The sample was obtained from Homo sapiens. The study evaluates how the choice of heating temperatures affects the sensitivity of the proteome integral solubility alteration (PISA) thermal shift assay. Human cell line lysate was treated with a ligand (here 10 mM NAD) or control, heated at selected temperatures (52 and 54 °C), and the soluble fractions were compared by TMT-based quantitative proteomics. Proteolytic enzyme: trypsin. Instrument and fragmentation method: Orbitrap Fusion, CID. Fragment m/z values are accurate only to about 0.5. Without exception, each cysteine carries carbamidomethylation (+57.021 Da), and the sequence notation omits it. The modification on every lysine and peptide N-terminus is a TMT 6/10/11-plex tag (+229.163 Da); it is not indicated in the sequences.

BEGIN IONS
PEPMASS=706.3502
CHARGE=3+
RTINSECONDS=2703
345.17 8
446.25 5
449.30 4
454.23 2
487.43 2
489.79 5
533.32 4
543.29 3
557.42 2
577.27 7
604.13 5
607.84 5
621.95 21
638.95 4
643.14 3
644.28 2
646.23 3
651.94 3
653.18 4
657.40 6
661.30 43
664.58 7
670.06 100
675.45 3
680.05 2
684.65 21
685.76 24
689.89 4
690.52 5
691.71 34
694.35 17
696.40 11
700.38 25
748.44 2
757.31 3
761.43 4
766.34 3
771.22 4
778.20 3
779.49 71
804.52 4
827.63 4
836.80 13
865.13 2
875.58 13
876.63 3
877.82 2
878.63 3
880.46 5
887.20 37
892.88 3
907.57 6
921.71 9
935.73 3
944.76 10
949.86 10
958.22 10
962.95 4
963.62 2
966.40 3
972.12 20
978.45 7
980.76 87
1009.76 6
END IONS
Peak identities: {"y5": 533.32, "y7 +SA": 691.71, "y8 +L": 804.52, "y9 +A": 875.58, "y13++": 670.06, "y17++": 887.20, "b1 +D": 345.17, "b3 +TM": 577.27, "b5 +SD": 779.49, "b6 +Q": 907.57, "b7 +A": 978.45, "b9++ +LE(+21.98)": 621.95, "b16++": 921.71, "b17++ +T": 972.12, "y16++ or b14++": 836.80, "y9 13C": 876.63}
Plausible peptides:
1. DTMSDQALEALSASLGTR and a sodium ion in place of a proton (+21.982 Da), position not fixed by the fragments 90%